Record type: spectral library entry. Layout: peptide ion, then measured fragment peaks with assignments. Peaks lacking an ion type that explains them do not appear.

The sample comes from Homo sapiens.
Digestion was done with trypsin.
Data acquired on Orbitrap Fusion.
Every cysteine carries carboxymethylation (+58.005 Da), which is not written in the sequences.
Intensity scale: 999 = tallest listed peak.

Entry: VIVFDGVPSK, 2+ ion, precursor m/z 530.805
(120.081,134) = imm F;(129.102,139) = y1-H2O;(130.087,57) = y1-NH3;(147.113,95) = y1;(185.165,920) = a2;(213.160,493) = b2
(216.135,99) = y2-H2O;(312.228,64) = b3;(313.189,72) = y3-H2O;(320.127,53) = int FDG;(331.199,999) = y3;(419.195,61) = int VFDG
(487.290,140) = y5;(602.318,191) = y6;(749.389,412) = y7;(848.456,524) = y8
How sure: 99%

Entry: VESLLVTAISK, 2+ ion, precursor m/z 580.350
(129.103,148) = y1-H2O;(201.125,999) = a2;(229.120,649) = b2;(234.146,195) = y2;(298.142,257) = b3-H2O;(314.211,108) = int SLL
(316.154,216) = b3;(385.247,93) = int LVTA;(411.228,96) = b4-H2O;(418.270,131) = y4;(519.320,396) = y5;(618.388,609) = y6
(731.473,601) = y7;(844.556,169) = y8;(931.590,989) = y9;(1060.628,197) = y10
How sure: 99%

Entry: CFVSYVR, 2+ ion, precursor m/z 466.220
(120.081,392) = imm F;(134.027,135) = a1;(136.076,228) = imm Y;(175.119,658) = y1;(257.163,136) = y2-NH3;(281.096,999) = a2
(303.177,161) = y5-H2O^2;(309.093,158) = b2;(437.254,168) = y3;(524.286,809) = y4;(623.356,613) = y5
How sure: 90%

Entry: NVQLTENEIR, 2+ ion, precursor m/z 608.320
(175.119,625) = y1;(186.124,999) = a2;(214.119,256) = b2;(288.206,214) = y2;(342.179,309) = b3;(492.764,201) = y8-H2O^2
(531.293,199) = y4;(660.332,304) = y5;(761.385,890) = y6;(874.469,804) = y7;(985.498,347) = y8-NH3;(1002.527,839) = y8
How sure: 99%

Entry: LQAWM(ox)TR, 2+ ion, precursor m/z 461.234
(159.092,52) = imm W;(175.119,135) = y1;(225.124,182) = b2-NH3;(242.151,270) = b2;(276.167,88) = y2;(313.189,46) = b3
(359.206,42) = y3-CH4SO;(395.690,155) = y6-H2O^2;(423.205,107) = y3;(545.288,195) = y4-CH4SO;(609.289,177) = y4;(616.325,999) = y5-CH4SO
(680.324,598) = y5;(744.383,111) = y6-CH4SO;(791.357,104) = y6-NH3;(808.381,57) = y6
How sure: 99%